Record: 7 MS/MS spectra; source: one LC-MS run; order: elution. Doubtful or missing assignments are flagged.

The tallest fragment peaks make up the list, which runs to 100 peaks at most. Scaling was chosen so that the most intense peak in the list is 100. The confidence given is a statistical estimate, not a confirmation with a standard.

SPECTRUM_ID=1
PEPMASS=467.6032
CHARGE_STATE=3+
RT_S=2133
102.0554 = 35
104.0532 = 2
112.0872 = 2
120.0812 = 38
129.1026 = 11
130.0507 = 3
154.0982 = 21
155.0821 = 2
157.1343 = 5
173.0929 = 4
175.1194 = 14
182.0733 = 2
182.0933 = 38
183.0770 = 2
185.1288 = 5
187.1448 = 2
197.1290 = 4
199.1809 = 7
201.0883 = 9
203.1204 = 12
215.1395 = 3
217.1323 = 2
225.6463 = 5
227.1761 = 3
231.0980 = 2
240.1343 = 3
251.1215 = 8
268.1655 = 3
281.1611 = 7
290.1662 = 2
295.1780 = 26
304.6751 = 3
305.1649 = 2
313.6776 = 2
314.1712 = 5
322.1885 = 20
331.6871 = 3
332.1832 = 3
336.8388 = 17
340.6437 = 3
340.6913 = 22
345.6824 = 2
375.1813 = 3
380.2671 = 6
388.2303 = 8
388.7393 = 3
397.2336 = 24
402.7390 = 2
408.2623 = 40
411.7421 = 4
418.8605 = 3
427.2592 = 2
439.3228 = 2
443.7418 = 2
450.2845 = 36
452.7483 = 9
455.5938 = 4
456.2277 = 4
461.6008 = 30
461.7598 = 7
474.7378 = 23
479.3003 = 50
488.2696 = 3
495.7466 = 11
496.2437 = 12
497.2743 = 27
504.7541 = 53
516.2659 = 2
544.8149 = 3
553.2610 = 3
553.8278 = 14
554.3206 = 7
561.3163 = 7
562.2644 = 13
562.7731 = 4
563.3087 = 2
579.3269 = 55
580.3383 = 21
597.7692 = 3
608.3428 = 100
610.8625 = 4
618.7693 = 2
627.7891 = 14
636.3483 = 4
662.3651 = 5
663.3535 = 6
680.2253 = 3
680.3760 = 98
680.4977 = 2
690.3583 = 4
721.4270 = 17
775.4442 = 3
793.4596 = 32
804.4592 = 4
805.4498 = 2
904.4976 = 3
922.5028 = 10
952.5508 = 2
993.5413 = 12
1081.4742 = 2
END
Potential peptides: none found

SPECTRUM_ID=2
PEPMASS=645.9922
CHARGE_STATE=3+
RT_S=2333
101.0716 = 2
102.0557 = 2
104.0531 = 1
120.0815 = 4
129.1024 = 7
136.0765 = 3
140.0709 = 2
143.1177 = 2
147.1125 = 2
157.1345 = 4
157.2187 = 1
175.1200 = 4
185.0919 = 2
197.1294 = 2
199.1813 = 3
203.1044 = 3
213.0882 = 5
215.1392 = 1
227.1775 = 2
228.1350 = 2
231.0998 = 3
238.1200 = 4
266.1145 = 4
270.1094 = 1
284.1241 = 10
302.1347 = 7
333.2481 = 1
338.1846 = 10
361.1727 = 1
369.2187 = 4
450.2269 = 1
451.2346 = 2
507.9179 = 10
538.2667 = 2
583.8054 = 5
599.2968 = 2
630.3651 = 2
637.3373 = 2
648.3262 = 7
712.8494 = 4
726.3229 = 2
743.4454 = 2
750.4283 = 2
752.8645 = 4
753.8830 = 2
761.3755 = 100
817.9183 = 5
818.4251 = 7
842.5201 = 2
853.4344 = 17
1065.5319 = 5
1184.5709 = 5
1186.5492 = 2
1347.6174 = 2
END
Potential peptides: no peptide assigned

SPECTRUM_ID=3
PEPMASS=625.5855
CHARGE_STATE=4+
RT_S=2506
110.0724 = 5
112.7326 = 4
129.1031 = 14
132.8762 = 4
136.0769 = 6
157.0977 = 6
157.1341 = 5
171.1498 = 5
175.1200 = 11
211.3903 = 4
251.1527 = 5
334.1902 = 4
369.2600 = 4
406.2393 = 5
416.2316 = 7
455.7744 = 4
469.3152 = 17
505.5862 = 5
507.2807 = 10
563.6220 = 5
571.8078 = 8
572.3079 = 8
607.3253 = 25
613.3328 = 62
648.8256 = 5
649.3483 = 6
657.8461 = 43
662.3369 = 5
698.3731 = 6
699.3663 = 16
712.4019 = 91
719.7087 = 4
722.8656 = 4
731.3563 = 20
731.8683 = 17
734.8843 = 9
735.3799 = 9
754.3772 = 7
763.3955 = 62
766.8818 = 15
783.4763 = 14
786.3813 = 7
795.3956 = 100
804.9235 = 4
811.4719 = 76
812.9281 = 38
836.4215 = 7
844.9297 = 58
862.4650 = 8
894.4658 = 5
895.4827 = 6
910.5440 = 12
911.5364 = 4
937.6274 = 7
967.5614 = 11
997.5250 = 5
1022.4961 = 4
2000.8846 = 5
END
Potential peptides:
* RLVEDVVVGAM[Oxidation]TAESALSYFR[Methyl]R (confidence 50%)
* RLVEDVVVGAM[Oxidation]TAE[Methyl]SALSYFRR (confidence 25%)
The peaks do not settle the modification site.
Labelled peaks (top candidate): 175.1200 [y1], 507.2807 [y8 2+], 571.8078 [y9 2+], 607.3253 [y10 2+], 657.8461 [y11 2+], 766.8818 [y13 2+], 795.3956 [y14 2+], 844.9297 [y15 2+], 563.6220 [y15 3+], 894.4658 [y16 2+], 369.2600 [b3], 613.3328 [b5], 712.4019 [b6], 811.4719 [b7], 406.2393 [b7 2+], 910.5440 [b8], 455.7744 [b8 2+], 967.5614 [b9], 763.3955 [y14-CH4SO 2+], 812.9281 [y15-CH4SO 2+], 836.4215 [y15-NH3 2+], 862.4650 [y16-CH4SO 2+], 734.8843 [b14-H2O 2+], 735.3799 [b14-NH3 2+], 783.4763 [a7], 129.1031 [internal VG-CO], 157.0977 [internal VG], 136.0769 [imm Y], 572.3079 [y9 2+ isotope]

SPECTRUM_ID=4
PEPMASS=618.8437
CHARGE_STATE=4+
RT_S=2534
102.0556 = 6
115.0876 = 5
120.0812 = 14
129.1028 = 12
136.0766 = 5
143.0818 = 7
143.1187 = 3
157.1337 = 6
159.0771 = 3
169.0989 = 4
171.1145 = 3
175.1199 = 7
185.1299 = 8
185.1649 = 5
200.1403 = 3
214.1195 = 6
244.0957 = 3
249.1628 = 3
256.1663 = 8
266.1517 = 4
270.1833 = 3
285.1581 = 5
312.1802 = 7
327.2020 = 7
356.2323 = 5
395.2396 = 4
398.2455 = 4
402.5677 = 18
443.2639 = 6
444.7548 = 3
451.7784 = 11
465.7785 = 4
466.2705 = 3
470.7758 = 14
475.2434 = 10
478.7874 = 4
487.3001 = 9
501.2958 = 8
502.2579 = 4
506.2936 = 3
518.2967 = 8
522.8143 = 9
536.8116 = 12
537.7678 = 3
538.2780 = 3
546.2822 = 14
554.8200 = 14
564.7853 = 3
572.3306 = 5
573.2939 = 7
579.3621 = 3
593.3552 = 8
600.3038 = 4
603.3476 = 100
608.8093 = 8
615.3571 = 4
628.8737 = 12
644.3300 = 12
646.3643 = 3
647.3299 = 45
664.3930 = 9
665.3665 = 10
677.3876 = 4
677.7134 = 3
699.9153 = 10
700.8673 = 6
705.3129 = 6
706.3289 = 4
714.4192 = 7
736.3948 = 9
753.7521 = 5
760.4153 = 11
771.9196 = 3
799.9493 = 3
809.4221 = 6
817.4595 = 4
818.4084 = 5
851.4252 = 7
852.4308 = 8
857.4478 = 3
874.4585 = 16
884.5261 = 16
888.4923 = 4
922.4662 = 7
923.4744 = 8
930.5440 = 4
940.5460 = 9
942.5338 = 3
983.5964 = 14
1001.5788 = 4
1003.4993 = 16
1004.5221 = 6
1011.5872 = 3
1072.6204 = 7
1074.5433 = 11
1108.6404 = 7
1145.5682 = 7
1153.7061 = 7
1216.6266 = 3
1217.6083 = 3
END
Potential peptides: unassigned

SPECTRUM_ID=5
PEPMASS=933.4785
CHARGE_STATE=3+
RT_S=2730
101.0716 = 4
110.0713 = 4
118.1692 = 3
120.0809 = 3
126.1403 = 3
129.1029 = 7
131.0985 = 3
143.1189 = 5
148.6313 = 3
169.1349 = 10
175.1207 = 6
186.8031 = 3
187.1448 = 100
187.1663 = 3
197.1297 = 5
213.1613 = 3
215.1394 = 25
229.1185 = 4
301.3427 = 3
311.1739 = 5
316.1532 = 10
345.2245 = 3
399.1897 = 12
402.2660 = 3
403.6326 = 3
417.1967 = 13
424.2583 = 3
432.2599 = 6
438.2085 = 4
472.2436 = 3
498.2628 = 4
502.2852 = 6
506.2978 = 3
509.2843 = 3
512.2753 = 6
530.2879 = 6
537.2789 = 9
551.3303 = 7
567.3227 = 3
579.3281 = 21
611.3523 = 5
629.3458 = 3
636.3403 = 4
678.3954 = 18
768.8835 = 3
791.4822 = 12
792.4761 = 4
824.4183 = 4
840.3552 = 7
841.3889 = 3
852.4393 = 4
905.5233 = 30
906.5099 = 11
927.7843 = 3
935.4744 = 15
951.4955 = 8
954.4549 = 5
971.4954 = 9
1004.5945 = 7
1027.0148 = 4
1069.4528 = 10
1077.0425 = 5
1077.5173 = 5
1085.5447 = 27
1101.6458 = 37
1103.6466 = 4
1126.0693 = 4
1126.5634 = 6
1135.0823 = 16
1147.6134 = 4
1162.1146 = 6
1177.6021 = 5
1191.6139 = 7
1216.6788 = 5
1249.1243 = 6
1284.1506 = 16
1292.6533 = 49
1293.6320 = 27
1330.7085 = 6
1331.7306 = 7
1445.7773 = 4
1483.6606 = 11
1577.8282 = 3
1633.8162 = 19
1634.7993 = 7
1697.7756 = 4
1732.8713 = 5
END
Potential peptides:
* TISDLVTQAHVGMDNDPVNLVFSAVR (confidence 99%)
Explained intensity: 70%
Specificity: one end was not made by the enzyme
Stretches of unproven order: T1-I2, T7-A9, G12-D14, A24-V25
Labelled peaks: 175.1207 [y1], 345.2245 [y3], 432.2599 [y4], 579.3281 [y5], 678.3954 [y6], 791.4822 [y7], 905.5233 [y8], 1004.5945 [y9], 1101.6458 [y10], 551.3303 [y10 2+], 1216.6788 [y11], 1330.7085 [y12], 1633.8162 [y15], 1732.8713 [y16], 935.4744 [y17 2+], 1085.5447 [y20 2+], 1135.0823 [y21 2+], 1191.6139 [y22 2+], 1249.1243 [y23 2+], 1292.6533 [y24 2+], 215.1394 [b2], 417.1967 [b4], 530.2879 [b5], 629.3458 [b6], 1697.7756 [b16], 1077.0425 [y20-NH3 2+], 1126.0693 [y21-H2O 2+], 1126.5634 [y21-NH3 2+], 1284.1506 [y24-NH3 2+], 197.1297 [b2-H2O], 399.1897 [b4-H2O], 512.2753 [b5-H2O], 611.3523 [b6-H2O], 1147.6134 [b11-H2O], 187.1448 [a2], 213.1613 [internal LV], 229.1185 [internal DL], 311.1739 [internal PVN], 316.1532 [internal ISD], 424.2583 [internal PVNL], 438.2085 [internal TQAH], 101.0716 [imm Q], 110.0713 [imm H], 120.0809 [imm F]

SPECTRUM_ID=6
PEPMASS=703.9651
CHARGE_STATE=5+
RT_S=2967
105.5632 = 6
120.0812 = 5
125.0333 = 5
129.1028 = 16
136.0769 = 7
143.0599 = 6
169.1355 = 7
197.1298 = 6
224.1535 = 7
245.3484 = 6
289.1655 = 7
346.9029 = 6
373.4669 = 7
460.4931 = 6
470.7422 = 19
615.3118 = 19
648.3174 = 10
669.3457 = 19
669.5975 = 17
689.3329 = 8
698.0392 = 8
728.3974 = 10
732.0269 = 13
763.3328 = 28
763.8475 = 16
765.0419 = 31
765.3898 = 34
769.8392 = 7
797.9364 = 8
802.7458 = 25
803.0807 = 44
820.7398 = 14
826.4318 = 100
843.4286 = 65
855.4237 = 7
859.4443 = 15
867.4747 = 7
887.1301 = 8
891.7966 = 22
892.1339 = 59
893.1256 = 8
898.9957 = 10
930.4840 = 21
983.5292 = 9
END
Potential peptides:
* KVNGESLDPVALVEKLNALGGANGIGVVDMVENR and a calcium ion in place of two protons (+37.947 Da), position not fixed by the fragments (confidence 40%)
Labelled peaks: 289.1655 [y2], 648.3174 [y5], 763.3328 [y6], 732.0269 [y21 3+], 765.0419 [y22 3+], 802.7458 [y23 3+], 826.4318 [y24 3+], 859.4443 [y25 3+], 891.7966 [y26 3+], 615.3118 [b6], 728.3974 [b7], 843.4286 [b8], 470.7422 [b9 2+], 169.1355 [internal PV-CO], 197.1298 [internal PV], 803.0807 [y23 3+ isotope], 892.1339 [y26 3+ isotope]

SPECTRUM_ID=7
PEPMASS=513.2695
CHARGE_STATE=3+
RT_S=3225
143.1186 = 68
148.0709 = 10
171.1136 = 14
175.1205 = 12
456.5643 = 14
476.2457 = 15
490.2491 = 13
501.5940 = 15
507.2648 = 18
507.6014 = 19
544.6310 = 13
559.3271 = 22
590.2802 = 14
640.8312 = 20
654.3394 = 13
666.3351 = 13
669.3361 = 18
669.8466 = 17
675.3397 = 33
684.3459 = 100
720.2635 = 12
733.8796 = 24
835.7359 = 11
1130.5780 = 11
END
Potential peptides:
* AVSAVLSAIEEALAR plus a calcium ion in place of two protons (+37.947 Da), site not determined (confidence 40%)
Labelled peaks: 175.1205 [y1], 559.3271 [y5], 640.8312 [y12 2+], 684.3459 [y13 2+], 456.5643 [y13 3+], 733.8796 [y14 2+], 171.1136 [b2], 675.3397 [y13-H2O 2+], 143.1186 [a2], 507.2648 [prec-H2O 3+], 507.6014 [prec-NH3 3+]

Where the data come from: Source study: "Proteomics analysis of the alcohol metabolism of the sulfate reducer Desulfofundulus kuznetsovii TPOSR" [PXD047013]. organism=Desulfofundulus sp. TPOSR. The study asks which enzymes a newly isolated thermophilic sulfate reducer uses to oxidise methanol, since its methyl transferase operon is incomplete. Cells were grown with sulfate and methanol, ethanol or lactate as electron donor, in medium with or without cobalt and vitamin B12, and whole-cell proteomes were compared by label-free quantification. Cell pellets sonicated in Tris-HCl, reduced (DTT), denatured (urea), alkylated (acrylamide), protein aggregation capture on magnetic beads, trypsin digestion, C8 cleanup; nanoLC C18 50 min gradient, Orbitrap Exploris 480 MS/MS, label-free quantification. Recorded for this sample: strain: TPOSR (DSM 110707); genome: GCF_011393055.1; material: cells; treatment: lactate (20 mM) as electron donor; time: mid-exponential phase. Digestion enzyme: trypsin. Acquired on Orbitrap Exploris 480 with HCD.